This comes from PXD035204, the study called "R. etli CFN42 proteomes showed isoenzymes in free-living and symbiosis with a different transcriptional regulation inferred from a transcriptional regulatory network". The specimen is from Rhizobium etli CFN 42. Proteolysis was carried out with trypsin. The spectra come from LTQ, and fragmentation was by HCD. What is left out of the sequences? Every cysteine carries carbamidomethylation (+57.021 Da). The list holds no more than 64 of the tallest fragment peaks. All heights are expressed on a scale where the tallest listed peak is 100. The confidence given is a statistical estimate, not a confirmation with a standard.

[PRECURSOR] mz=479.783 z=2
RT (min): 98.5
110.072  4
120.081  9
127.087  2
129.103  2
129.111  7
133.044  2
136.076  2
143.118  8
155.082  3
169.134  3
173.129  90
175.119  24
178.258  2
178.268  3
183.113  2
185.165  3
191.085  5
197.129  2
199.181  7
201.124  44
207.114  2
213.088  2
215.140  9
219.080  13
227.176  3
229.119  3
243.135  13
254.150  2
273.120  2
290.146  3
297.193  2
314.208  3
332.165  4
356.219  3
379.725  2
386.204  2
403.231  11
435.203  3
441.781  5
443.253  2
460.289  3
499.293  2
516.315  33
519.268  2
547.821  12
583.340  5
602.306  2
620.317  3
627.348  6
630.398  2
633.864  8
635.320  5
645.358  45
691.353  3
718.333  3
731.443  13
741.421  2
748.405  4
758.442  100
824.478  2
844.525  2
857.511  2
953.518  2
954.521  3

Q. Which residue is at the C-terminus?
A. Arginine, symbol R.

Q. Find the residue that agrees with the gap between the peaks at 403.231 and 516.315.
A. The step is 113.084; leucine or isoleucine (L/I) has residue mass 113.084 and matches it.

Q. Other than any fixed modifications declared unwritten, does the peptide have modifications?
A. No, none to report.

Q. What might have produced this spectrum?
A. TVIEIIDR (prob. 99%)

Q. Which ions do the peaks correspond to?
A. {"173.129": "a2", "175.119": "y1", "183.113": "b2-H2O", "199.181": "internal II-CO", "201.124": "b2", "215.140": "internal IE-CO", "227.176": "internal II", "229.119": "internal ID", "243.135": "internal IE", "273.120": "y2-NH3", "290.146": "y2", "314.208": "b3", "356.219": "internal IEI", "379.725": "y6++", "386.204": "y3-NH3", "403.231": "y3", "443.253": "b4", "499.293": "y4-NH3", "516.315": "y4", "627.348": "y5-H2O", "645.358": "y5", "741.421": "y6-NH3", "758.442": "y6", "857.511": "y7"}

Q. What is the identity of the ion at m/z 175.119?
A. That's y1 at m/z 175.119, in other words the last residue (R), charge 1+.

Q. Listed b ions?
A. b2, b3 and b4.